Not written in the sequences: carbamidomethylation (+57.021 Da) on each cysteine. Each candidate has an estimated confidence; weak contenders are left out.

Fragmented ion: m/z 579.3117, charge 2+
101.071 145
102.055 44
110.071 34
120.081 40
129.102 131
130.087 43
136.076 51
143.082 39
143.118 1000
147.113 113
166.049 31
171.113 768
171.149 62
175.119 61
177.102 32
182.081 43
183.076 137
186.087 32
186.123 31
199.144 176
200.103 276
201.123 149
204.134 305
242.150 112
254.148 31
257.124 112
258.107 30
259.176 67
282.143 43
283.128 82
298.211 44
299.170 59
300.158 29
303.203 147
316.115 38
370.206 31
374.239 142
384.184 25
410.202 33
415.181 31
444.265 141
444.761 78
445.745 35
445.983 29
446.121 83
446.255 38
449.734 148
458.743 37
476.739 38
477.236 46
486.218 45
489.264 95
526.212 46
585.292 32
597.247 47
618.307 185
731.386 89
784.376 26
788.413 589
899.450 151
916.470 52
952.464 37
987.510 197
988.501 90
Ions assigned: y1 +R (175.119), y6 (731.386), y7 +G (788.413), y8 +K (916.470), y8^2+ (458.743), y9 +A (987.510), b2 +K[Acetyl]A (242.150), y4-NH3 (486.218), y5-NH3 (585.292), y8-NH3 (899.450), y8-H2O^2+ (449.734), a1 (143.118), int. VEA-H2O (282.143), int. VEA (300.158), int. GEVE (415.181), imm. Q (101.071), imm. E (102.055), y9 isotope (988.501)
What it could be:
1) K[Acetyl]AKGEVEAQR: 95%
Explained intensity: 40% | Bonds covered: 5 of 9 | Measured neutral mass: 1156.609 Da

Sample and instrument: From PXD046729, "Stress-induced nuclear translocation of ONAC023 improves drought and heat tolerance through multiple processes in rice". The sample derives from Oryza sativa. Conditions of this sample: strain: Zhonghua 11 (japonica); material: seedlings; extract: anti-FLAG immunoprecipitation, in-gel trypsin digest. Measurements were performed with LTQ Orbitrap Velos as the instrument.